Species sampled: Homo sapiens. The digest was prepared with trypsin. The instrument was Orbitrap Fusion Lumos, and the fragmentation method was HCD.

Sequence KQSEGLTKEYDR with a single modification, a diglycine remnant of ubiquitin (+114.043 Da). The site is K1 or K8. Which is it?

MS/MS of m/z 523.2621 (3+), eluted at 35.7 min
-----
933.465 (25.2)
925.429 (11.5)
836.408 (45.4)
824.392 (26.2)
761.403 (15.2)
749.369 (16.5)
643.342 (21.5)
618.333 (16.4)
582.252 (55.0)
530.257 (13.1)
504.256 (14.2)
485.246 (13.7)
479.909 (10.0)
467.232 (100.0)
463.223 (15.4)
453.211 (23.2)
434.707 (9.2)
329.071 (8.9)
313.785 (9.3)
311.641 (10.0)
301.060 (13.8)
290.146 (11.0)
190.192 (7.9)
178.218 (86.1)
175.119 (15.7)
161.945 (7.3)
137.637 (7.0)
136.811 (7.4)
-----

The site that agrees with y6^2 at 463.223, b6 at 643.342 and y5 at 824.392 is K8 and not K1. The site turns out to be K8: KQSEGLTK(gg)EYDR.

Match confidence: secure
Fragment ions: 175.119 = y1, 290.146 = y2, 453.211 = y3, 582.252 = y4, 824.392 = y5, 463.223 = y6^2, 530.257 = b5, 643.342 = b6